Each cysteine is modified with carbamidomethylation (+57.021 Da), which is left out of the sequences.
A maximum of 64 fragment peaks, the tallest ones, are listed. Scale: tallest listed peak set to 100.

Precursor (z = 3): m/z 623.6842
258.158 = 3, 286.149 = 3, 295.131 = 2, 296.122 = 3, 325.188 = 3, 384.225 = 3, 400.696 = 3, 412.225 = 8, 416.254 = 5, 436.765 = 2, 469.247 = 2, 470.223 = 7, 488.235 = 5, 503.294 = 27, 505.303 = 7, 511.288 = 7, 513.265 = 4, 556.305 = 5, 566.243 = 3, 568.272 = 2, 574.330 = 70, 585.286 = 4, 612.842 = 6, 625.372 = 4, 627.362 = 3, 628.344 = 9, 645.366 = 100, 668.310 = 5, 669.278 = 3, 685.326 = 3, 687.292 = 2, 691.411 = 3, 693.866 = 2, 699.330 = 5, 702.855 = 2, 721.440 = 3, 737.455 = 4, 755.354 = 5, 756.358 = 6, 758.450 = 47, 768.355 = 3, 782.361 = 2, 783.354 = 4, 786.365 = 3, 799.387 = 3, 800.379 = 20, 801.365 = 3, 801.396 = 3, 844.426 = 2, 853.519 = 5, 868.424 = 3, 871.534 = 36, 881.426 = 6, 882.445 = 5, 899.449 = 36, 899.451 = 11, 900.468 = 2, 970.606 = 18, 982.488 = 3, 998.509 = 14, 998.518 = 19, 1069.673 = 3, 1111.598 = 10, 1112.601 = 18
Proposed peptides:
1) LSADTPTNVVLLAASIQR (confidence 0.98)
Elemental formula: C81H141N23O27; Calculated mass: 1868.0367 Da; Precursor error: -3.2 ppm; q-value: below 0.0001; Protein match: Potassium binding protein Kbp (CCNA_02779, A0A0H3C9Z0); Protein's organism: Caulobacter vibrioides; Measured neutral mass: 1868.031 Da; Residues whose order the peaks leave open: L1-T5, T7-N8, S15-R18
Matched peaks: 503.294: y4, 574.330: y5, 645.366: y6, 758.450: y7, 871.534: y8, 970.606: y9, 1069.673: y10, 691.411: y13^2, 488.235: b5, 585.286: b6, 800.379: b8, 899.449: b9, 998.518: b10, 1111.598: b11, 286.149: y2-17, 627.362: y6-18, 628.344: y6-17, 853.519: y8-18, 470.223: b5-18, 782.361: b8-18, 783.354: b8-17, 881.426: b9-18, 511.288: internal PTNVV

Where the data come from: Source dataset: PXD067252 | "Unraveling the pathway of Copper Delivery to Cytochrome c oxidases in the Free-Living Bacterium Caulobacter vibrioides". Species sampled: Caulobacter vibrioides NA1000. Recorded for this sample: strain: NA1000; material: whole cells. The proteins were cleaved with trypsin. Recorded on timsTOF Pro.